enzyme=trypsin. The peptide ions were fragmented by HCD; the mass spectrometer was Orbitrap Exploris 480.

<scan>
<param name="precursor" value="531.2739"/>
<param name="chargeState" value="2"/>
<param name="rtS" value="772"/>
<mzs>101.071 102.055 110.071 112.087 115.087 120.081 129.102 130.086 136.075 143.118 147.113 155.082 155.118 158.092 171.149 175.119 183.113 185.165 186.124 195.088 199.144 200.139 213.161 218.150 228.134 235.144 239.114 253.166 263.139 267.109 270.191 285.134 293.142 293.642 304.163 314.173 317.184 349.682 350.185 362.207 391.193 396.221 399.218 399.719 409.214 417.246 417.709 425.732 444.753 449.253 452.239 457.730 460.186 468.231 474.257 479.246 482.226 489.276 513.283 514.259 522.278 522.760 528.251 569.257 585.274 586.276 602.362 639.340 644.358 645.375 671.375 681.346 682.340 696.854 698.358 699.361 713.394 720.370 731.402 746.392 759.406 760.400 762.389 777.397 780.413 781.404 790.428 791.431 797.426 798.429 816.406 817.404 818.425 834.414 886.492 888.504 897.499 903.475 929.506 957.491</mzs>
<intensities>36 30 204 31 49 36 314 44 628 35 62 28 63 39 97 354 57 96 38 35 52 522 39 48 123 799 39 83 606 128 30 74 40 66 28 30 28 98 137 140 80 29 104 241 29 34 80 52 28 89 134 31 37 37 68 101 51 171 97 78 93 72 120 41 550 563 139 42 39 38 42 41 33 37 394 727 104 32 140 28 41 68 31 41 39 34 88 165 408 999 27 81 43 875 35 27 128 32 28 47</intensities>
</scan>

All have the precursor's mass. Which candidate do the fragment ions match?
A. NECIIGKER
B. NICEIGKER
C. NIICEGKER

The answer is B, NICEIGKER.

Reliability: 99%
Assignments: 102.055 -> imm E; 112.087 -> imm R-NH3; 158.092 -> y1-NH3; 175.119 -> y1; 200.139 -> a2; 228.134 -> b2; 304.163 -> y2; 417.709 -> y7++; 460.186 -> b4; 474.257 -> y8++; 489.276 -> y4; 522.760 -> p-NH3++; 602.362 -> y5; 713.394 -> y6-H2O; 731.402 -> y6; 816.406 -> y7-H2O; 834.414 -> y7